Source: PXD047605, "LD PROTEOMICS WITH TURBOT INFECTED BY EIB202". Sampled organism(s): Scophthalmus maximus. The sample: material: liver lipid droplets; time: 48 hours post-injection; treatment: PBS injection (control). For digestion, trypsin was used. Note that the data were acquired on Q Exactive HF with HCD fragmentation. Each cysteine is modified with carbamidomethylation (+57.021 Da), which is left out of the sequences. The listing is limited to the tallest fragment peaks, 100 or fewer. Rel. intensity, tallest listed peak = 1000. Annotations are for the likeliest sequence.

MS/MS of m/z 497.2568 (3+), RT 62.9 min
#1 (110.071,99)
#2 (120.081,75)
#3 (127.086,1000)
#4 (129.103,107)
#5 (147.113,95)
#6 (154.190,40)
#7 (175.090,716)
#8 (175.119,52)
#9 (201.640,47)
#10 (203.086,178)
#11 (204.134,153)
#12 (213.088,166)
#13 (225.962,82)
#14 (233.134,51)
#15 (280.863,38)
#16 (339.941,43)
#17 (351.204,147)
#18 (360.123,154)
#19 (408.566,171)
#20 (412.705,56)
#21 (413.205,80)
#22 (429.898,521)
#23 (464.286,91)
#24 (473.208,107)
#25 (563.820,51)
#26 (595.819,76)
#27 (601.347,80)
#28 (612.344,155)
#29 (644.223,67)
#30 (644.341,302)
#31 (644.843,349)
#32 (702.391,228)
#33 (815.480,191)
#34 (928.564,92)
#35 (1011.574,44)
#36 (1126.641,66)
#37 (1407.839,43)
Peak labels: {"110.071": "immonium H", "120.081": "immonium F", "129.103": "y1-H2O", "147.113": "y1", "175.090": "a2", "203.086": "b2", "204.134": "y2", "213.088": "internal PD", "351.204": "y3", "360.123": "internal PDM[Oxidation]", "429.898": "y11+++", "464.286": "y4", "473.208": "internal PDM[Oxidation]I", "563.820": "y10-CH4SO++", "595.819": "y10++", "601.347": "y5", "612.344": "y11-CH4SO++", "644.341": "y11++", "644.843": "y11++ isotope", "702.391": "y6", "815.480": "y7", "928.564": "y8"}
Peptide matches:
#1 AMPDM[Oxidation]IITHLFGK (0.98)
Mods: oxidation on M5 | Formula: C67H108N16O18S2 | Monoisotopic mass: 1488.7469 Da | Precursor error: +1.1 ppm | Backbone bonds with an ion: 10 of 12 | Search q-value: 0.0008 | Precursor neutral mass: 1488.749 Da | Peptide ends: one end was not made by the enzyme | Residues the ladder does not order: A1-M2, D4-M5